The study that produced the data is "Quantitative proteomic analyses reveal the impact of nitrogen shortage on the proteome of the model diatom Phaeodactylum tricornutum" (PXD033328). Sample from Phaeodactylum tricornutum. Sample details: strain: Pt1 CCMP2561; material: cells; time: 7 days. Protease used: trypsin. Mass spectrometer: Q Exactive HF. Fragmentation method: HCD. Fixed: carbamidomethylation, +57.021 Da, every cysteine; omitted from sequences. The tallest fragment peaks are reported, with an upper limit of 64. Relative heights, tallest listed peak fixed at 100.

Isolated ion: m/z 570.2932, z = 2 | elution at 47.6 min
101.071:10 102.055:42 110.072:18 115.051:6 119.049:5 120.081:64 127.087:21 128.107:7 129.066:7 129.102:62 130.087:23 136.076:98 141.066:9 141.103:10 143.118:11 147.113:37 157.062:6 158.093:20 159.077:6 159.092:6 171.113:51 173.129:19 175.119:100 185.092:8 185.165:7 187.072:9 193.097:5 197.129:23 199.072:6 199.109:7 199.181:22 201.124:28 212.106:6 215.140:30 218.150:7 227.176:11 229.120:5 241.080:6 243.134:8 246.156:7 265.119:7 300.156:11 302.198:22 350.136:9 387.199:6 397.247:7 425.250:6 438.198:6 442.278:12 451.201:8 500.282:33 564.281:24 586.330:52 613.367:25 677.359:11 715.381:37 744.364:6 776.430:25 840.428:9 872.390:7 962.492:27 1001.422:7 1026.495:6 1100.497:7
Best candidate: LGEYILM[+15.9949]ER
Estimated confidence: secure
Alternative assignments: none in contention
PTMs: oxidation on M7; Formula: C50H82N12O16S; Calculated monoisotopic mass: 1138.5692 Da; Share of listed intensity explained: 43%; Cleavages seen: 7 of 8; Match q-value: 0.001; Organism: Phaeodactylum tricornutum; Precursor neutral mass: 1138.572 Da
Annotation:
y1 175.119
y3 451.201
y4 564.281
y5 677.359
y6 840.428
y8 1026.495
b2 171.113
b3 300.156
y1-NH3 158.093
y3-CH4SO 387.199
y4-CH4SO 500.282
y5-CH4SO 613.367
y6-CH4SO 776.430
y8-CH4SO 962.492
a2 143.118
internal GEY 350.136
imm(E) 102.055
imm(Y) 136.076